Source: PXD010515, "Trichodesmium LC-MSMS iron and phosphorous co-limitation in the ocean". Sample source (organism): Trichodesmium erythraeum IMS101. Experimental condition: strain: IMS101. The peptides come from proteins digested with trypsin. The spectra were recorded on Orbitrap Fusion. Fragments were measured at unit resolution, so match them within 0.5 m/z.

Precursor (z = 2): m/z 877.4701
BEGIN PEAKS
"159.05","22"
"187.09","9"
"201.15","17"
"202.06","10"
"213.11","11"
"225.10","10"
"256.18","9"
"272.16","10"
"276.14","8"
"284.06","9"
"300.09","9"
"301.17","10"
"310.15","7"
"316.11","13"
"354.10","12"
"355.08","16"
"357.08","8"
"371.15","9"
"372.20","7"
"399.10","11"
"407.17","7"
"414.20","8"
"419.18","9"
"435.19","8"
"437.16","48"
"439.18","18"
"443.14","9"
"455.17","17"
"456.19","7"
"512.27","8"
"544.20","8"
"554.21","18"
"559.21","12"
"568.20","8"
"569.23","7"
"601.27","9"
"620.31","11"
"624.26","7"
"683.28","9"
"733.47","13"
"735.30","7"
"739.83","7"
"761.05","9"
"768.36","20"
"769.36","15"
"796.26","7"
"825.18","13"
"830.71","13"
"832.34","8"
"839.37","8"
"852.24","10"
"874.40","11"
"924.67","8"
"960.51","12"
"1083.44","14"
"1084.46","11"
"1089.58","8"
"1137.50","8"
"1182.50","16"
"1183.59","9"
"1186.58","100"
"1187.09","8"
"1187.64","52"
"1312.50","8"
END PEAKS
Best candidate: [Gln->pyro-Glu]-QLETLPEGAVIGTSSLR
Confidence: 99%
Alternative assignments: nothing close
PTMs: cyclisation to pyroglutamate on the N-terminus
Molecular formula: C76H128N20O27
Calculated mass: 1752.9258 Da
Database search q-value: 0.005
Protein match: Porphobilinogen deaminase (hemC, Q10VY0)
Residues: 122-138
Species: Trichodesmium erythraeum
Labelled peaks: [(225.10, "b2"), (354.10, "b3"), (437.16, "b4-H2O"), (455.17, "b4"), (568.20, "b5"), (620.31, "y6"), (733.47, "y7"), (832.34, "y8"), (960.51, "y10"), (1089.58, "y11"), (1186.58, "y12")]